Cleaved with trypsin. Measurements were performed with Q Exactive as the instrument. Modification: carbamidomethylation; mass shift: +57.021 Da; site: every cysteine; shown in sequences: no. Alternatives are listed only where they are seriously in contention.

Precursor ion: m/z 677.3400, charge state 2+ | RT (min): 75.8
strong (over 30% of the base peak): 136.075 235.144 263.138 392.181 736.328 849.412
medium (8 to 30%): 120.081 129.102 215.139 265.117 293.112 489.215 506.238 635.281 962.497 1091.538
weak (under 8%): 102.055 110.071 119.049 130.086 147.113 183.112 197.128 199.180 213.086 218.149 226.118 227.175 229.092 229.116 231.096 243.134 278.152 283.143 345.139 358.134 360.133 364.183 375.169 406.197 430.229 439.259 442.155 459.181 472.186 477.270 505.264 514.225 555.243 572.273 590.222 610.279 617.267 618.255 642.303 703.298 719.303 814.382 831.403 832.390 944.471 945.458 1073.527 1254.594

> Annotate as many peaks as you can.
y1 +K at 147.113 | y2 +M at 278.152 | y4 +NN at 506.238 | y5 +E at 635.281 | y6 +T at 736.328 | y7 +L at 849.412 | y9 +EI at 1091.538 | y10 +Y at 1254.594 | b2 +VY at 263.138 | b3 +E at 392.181 | b4 +I at 505.264 | y1-H2O at 129.102 | y1-NH3 at 130.086 | y3-NH3 at 375.169 | y4-NH3 at 489.215 | y5-H2O at 617.267 | y5-NH3 at 618.255 | y6-NH3 at 719.303 | y7-H2O at 831.403 | y7-NH3 at 832.390 | y9-H2O at 1073.527 | b8-H2O at 944.471 | b8-NH3 at 945.458 | a2 at 235.144 | a3 at 364.183 | a4 at 477.270 | int(LT-H2O) at 197.128 | int(IL-CO) at 199.180 | int(TE-H2O) at 213.086 | int(LT) at 215.139 | int(IL) at 227.175 | int(NN) at 229.092 | int(TE) at 231.096 | int(EI) at 243.134 | int(YE-CO) at 265.117 | int(YE) at 293.112 | int(TEN) at 345.139 | int(ENN) at 358.134 | int(NNM) at 360.133 | int(YEI) at 406.197 | int(TENN) at 459.181 | E immonium at 102.055 | Y immonium at 136.075

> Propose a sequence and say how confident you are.
VYEILTENNMK [0.99]